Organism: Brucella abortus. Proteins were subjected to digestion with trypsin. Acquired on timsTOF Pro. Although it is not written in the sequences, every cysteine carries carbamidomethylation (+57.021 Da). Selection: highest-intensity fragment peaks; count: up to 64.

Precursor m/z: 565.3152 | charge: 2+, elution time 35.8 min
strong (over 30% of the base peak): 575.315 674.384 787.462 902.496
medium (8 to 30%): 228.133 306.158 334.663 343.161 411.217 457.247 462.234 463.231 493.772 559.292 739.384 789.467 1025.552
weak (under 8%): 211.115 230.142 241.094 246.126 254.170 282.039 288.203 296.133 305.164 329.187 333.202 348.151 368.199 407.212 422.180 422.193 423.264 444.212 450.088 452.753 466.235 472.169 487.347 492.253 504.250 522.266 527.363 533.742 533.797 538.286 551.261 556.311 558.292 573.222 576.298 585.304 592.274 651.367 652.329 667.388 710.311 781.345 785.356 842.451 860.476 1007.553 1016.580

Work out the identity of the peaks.
  462.234 y4
  575.315 y5 +I
  674.384 y6 +V
  787.462 y7 +L
  902.496 y8 +D
  228.133 b2 +NL
  343.161 b3 +D
  558.292 y5-NH3
  538.286 b5-NH3
  651.367 b6-NH3
  556.311 precursor-H2O 2+

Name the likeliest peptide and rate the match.
#1 NLDLVIGTER (prob. 0.99)

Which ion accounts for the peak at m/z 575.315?
Peak at m/z 575.315, assigned y5: the last 5 residues (IGTER), charge 1+.

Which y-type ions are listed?
y4, y5, y6, y7 and y8.

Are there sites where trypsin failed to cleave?
None.

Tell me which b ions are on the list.
b2 and b3.